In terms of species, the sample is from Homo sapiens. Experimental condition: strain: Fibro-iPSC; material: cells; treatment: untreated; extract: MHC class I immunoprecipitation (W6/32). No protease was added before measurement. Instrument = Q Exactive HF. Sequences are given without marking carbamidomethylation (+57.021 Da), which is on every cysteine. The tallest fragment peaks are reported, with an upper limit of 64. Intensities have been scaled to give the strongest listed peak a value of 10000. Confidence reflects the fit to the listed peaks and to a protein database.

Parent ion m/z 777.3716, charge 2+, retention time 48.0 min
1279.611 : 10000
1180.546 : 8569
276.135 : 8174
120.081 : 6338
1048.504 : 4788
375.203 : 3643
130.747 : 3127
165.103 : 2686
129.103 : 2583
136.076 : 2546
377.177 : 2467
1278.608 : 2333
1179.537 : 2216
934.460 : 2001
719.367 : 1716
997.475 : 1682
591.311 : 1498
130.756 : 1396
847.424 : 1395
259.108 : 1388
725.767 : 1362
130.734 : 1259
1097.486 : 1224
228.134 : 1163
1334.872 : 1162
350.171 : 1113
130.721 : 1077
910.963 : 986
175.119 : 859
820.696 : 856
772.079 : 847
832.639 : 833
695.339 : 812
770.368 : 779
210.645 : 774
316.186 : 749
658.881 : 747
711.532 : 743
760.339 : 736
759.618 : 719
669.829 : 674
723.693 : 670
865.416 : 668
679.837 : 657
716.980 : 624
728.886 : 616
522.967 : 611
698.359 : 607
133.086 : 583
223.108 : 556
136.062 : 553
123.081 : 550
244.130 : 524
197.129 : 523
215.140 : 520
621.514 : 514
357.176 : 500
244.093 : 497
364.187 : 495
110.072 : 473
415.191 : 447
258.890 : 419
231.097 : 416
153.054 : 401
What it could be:
1) FQVMNSQQTISDR (confidence 99%)
Molecular formula: C64H104N20O23S
Monoisotopic mass: 1552.7304 Da
Precursor mass error: -1.1 ppm
Explained intensity: 38%
Bonds covered: 9 of 12
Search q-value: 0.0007
Organism: Homo sapiens
Neutral mass: 1552.729 Da
Stretches of unproven order: F1-Q2, T9-I10, S11-D12
Assigned peaks:
b2 276.135
imm F 120.081
y9 1048.504
b3 375.203
y3 377.177
y11 1278.608
y10 1179.537
y8 934.460
y6 719.367
y5 591.311
y7 847.424
b2-NH3 259.108
y1 175.119